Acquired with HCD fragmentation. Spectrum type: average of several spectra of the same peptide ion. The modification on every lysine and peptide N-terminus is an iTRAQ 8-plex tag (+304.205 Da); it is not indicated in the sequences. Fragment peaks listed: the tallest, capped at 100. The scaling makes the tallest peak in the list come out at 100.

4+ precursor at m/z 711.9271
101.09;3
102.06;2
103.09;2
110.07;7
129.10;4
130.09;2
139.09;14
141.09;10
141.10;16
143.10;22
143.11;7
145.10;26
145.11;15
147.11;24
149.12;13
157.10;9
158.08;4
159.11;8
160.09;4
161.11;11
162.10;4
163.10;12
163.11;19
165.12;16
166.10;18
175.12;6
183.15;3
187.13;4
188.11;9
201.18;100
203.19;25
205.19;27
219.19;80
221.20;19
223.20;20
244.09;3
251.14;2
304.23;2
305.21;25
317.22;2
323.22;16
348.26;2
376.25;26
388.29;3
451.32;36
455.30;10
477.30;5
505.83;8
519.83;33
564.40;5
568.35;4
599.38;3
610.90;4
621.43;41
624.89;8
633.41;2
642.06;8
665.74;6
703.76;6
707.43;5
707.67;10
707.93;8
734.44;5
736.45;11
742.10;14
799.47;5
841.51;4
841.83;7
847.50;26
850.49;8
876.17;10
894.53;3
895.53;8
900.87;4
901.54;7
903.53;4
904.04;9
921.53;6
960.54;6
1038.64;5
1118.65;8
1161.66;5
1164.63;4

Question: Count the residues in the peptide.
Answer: 15 residues in total.

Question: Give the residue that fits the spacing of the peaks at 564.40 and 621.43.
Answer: The gap equals 57.03 and corresponds to glycine (G), which has a residue mass of 57.02.

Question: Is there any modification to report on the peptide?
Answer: Yes. The peptide carries the following: deamidation on N12.

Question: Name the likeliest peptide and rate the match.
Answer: ATKEPIKNEANN(+0.98)GLK (prob. 98%)

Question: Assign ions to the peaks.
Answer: 451.32 [y1], 564.40 [y2], 621.43 [y3], 736.45 [y4], 850.49 [y5], 921.53 [y6], 1164.63 [y8], 904.04 [y11++], 376.25 [b1], 477.30 [b2], 455.30 [b3++], 1038.64 [b4], 519.83 [b4++], 568.35 [b5++], 624.89 [b6++], 642.06 [b9+++], 665.74 [b10+++], 703.76 [b11+++], 742.10 [b12+++], 895.53 [y11-NH3++], 348.26 [a1], 707.43 [p-H2O++++], 707.67 [p-NH3++++], 102.06 [imm E], 305.21 [whole tag], 707.93 [p-NH3++++ 13C]

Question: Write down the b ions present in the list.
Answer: b1, b2, b3, b4, b5, b6, b9, b10, b11 and b12.